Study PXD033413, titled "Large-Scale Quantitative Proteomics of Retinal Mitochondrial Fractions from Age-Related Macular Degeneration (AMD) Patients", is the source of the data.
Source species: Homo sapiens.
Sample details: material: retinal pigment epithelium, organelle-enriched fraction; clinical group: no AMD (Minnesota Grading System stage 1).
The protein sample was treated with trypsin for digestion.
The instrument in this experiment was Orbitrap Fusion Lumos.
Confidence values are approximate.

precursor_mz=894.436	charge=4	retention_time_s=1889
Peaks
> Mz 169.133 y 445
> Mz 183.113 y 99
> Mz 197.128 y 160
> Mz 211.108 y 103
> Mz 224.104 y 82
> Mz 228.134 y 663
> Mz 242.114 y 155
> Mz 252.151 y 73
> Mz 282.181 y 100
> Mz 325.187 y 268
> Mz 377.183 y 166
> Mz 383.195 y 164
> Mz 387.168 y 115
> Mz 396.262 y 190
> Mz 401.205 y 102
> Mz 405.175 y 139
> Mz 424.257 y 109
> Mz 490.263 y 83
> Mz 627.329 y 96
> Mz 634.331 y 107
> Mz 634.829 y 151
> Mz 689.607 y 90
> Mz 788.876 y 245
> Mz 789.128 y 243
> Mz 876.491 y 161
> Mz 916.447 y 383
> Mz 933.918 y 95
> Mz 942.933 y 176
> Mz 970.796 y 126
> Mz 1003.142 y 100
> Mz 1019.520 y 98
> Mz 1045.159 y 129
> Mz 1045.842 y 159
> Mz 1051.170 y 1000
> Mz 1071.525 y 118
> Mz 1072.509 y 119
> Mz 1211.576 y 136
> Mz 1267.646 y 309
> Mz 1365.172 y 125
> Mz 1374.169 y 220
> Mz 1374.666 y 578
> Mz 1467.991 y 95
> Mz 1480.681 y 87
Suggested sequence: LNPVPGSYPTQSC(+71.04)HPHLSPSHPVSQTQHASGQK [very low]
Fragment assignments: 169.133: PV-CO internal, 197.128: PV internal, 211.108: b2-NH3, 224.104: PGS-H2O internal, 228.134: b2, 242.114: PGS internal, 325.187: b3, 396.262: a4, 424.257: b4, 490.263: y5, 627.329: y6, 634.331: y12 2+, 634.829: y12 2+ isotope, 916.447: y25 3+, 970.796: y26 3+, 1051.170: y29 3+, 1071.525: y10, 1267.646: y12, 1365.172: y25-H2O 2+, 1374.169: y25 2+, 1374.666: y25 2+ isotope